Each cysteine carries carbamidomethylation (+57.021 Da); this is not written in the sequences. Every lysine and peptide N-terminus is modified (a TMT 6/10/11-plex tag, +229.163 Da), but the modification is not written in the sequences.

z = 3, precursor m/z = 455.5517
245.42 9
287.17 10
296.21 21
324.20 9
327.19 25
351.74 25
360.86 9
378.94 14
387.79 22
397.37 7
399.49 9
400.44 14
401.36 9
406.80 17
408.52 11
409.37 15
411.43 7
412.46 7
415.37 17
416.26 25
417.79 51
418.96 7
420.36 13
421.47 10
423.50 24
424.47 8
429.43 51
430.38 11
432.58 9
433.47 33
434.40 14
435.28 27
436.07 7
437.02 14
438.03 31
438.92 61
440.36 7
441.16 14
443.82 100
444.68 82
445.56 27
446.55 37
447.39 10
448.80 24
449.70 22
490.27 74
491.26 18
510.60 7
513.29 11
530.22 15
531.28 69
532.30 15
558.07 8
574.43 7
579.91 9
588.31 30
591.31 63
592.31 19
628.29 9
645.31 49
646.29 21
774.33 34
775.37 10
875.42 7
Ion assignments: y3 +EWR 490.27, y6^2 +LCQ 446.55, y7^2 +E 510.60, b5 875.42, b5^2 438.03, b5-18^2 429.43, y3 iso1 491.26
Proposed peptides:
  DELCQEWR | 60%
  none of these | 40%
Observed mass: 1363.633 Da

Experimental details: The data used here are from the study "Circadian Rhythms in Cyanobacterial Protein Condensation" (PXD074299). The sample was sourced from Synechococcus elongatus PCC 7942 = FACHB-805. Sample details: strain: PCC 7942; time: dawn; extract: soluble supernatant fraction. The protein sample was treated with trypsin for digestion. Precursors were fragmented using CID; instrument: Orbitrap Fusion Lumos. The fragment scans are low resolution (about ±0.5 m/z).